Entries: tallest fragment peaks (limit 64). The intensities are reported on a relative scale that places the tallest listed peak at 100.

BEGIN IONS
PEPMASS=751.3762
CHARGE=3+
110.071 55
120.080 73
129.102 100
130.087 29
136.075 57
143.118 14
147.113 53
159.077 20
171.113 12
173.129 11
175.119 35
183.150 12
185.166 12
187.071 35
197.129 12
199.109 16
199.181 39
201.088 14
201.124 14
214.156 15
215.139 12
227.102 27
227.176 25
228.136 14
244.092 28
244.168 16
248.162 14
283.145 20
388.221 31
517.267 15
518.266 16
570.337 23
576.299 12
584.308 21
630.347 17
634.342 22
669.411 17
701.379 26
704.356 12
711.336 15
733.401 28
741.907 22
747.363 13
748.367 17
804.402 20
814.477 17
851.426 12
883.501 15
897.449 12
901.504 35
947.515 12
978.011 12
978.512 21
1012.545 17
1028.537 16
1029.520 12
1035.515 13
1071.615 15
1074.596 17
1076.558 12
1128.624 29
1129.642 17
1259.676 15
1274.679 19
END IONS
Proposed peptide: FYQHKFPEVEDVVM(ox)VNVR - probable, 90%
PTMs: oxidation on M14; Theoretical neutral mass: 2251.1096 Da; Bond coverage: 7 of 17; Source protein: Eukaryotic translation initiation factor 2 subunit 1 (EIF2S1, P05198); Species: Homo sapiens; Residues the ladder does not order: F1-K5, P7-V9, D11-V12, M14-V17
Assigned peaks:
ion	m/z
immonium H	110.07
immonium F	120.08
immonium Y	136.08
y1	175.12
a2	283.15
y5-CH4SO	570.34
y5	634.34
y6-CH4SO	669.41
b5	704.36
y6	733.40
b6	851.43
y8-CH4SO	883.50
y8	947.52
y9-CH4SO	1012.55
y9	1076.56

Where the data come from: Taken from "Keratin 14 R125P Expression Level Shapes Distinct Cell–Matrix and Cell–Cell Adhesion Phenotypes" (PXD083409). Organism(s): Homo sapiens. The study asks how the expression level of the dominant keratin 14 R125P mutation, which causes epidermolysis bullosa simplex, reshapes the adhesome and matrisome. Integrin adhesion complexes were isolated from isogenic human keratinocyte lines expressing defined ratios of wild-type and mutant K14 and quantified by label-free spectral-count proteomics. Recorded for this sample: material: integrin adhesion complexes from keratinocytes; time: 72 h culture; extract: DTBP-crosslinked integrin adhesion complex isolation, in-gel trypsin digestion. The digest was prepared with trypsin. MS/MS acquired on Q Exactive HF.